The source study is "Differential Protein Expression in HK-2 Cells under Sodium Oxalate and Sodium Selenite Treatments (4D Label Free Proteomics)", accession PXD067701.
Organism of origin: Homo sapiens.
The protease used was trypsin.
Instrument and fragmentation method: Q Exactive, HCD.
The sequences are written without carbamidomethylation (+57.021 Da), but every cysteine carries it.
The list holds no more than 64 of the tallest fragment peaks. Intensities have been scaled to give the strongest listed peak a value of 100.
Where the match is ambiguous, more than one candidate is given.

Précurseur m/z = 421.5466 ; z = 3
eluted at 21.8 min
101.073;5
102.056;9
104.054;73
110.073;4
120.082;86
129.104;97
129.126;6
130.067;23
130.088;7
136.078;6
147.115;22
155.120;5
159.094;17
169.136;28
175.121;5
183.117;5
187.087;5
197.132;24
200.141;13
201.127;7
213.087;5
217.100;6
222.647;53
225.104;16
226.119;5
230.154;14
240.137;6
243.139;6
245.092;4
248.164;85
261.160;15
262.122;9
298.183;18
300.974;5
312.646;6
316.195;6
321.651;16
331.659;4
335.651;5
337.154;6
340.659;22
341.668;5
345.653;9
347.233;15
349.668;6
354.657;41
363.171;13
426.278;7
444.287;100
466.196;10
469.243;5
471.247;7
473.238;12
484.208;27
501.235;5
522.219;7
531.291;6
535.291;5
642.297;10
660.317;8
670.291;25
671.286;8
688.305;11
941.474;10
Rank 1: EDKEWMPVTK, 99%
PTMs: none; Precursor mass error: +13.2 ppm; Matched intensity: 57%; Cleavages seen: 5 of 9; Residues the ladder does not order: E1-W5
Annotated peaks: {"102.056": "a1", "104.054": "immonium M", "129.104": "y1-H2O", "130.088": "y1-NH3", "147.115": "y1", "159.094": "immonium W", "169.136": "internal-PV-CO", "183.117": "internal-VT-H2O", "197.132": "internal-PV", "201.127": "internal-VT", "222.647": "y4++", "230.154": "y2-H2O", "248.164": "y2", "335.651": "b5-H2O++", "347.233": "y3", "426.278": "y4-H2O", "444.287": "y4", "484.208": "b4-H2O", "670.291": "b5-H2O", "688.305": "b5"}